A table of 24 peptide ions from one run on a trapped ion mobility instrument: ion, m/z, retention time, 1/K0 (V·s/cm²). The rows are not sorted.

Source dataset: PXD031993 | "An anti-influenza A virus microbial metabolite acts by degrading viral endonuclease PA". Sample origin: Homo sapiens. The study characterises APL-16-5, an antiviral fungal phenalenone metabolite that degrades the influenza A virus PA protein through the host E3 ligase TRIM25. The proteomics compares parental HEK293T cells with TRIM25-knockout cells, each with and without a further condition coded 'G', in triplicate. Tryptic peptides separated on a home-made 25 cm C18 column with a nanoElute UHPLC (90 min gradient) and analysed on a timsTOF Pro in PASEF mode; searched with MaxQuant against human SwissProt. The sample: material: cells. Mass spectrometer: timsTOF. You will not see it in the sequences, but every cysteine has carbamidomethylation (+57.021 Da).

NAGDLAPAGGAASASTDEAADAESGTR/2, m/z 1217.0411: 26.4 min, 1/K0 1.242
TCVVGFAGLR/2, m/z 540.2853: 45.8 min, 1/K0 0.869
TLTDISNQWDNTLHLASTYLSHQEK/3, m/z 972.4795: 79.1 min, 1/K0 1.159
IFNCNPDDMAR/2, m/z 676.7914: 29.4 min, 1/K0 1.002
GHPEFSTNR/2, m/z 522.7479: 7.8 min, 1/K0 0.849
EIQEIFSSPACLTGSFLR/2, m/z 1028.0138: 80.5 min, 1/K0 1.206
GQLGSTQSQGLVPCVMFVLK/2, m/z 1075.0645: 80.3 min, 1/K0 1.246
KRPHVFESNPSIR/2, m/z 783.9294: 9.9 min, 1/K0 1.065
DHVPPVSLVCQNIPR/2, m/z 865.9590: 47.5 min, 1/K0 1.085
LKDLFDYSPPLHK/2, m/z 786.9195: 45.3 min, 1/K0 1.083
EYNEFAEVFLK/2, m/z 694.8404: 69.7 min, 1/K0 0.990
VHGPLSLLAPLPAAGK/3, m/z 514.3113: 61.4 min, 1/K0 0.850
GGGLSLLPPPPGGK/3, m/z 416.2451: 7.6 min, 1/K0 0.820
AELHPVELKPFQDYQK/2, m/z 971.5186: 40.1 min, 1/K0 1.167
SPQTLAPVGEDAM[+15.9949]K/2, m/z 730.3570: 22.5 min, 1/K0 0.986
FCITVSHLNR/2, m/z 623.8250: 33.2 min, 1/K0 0.969
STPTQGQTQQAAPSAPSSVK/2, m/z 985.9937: 13.2 min, 1/K0 1.154
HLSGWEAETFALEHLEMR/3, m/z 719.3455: 67.5 min, 1/K0 1.024
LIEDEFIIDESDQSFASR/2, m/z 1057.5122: 67.0 min, 1/K0 1.211
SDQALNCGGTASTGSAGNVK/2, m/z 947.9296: 12.1 min, 1/K0 1.122
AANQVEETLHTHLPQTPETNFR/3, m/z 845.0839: 43.8 min, 1/K0 1.005
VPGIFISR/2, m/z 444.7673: 43.1 min, 1/K0 0.807
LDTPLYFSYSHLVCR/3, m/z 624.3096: 63.9 min, 1/K0 0.925
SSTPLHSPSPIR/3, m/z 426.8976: 17.3 min, 1/K0 0.765